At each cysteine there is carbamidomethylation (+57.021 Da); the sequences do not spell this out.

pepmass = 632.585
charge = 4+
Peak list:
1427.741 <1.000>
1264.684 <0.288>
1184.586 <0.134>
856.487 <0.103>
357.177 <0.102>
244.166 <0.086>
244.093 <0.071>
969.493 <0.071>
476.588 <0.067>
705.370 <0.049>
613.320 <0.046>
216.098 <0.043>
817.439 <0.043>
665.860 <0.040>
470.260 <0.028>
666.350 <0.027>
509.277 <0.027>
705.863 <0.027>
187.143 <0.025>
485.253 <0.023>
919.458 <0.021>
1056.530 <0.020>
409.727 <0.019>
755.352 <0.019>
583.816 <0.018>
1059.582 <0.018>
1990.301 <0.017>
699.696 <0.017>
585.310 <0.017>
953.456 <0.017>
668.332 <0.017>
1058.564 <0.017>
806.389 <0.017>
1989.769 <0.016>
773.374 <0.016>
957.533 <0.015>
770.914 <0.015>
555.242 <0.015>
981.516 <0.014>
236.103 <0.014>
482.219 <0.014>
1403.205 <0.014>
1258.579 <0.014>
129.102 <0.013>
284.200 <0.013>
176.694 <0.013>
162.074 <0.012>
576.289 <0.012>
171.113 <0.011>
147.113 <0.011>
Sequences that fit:
1) NEILSESITIPGSQTTPHLHQPK (confidence 99%)
PTMs: none; Bond coverage: 13 of 22; Protein: Uncharacterized protein LOC113502899 isoform X1 (LOC113502899, A0A7E5WI57); Location: 623-645; Taxon: Trichoplusia ni; Precursor neutral mass: 2526.311 Da; Stretches of unproven order: N1-E2, S5-S7, I8-T9, G12-Q14, P17-L19, H20-Q21
Explained peaks: y13 1427.74 | y7 856.49 | b3 357.18 | y2 244.17 | b2 244.09 | b9-H2O 969.49 | y13(3+) 476.59 | y13-H2O(2+) 705.37 | internal-PHLHQ 613.32 | a2 216.10 | y12(2+) 665.86 | b4 470.26 | y4 509.28 | y13-NH3(2+) 705.86 | b7-H2O 755.35 | y10-NH3(2+) 585.31 | b6-H2O 668.33 | y9 1058.56 | b7 773.37 | y8 957.53 | y14(2+) 770.91 | y1-H2O 129.10 | y1 147.11

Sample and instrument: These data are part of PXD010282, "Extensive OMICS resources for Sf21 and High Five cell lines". Organisms in this study: Spodoptera frugiperda and Trichoplusia ni. Recorded for this sample: strain: High Five; material: cells; extract: tryptic peptides, high pH reversed-phase prefractionated; method: MaxQuant Andromeda peak list, HCD FTMS. Proteins were proteolysed with trypsin. Fragment peaks have been charge-reduced to 1+ wherever their charge could be determined.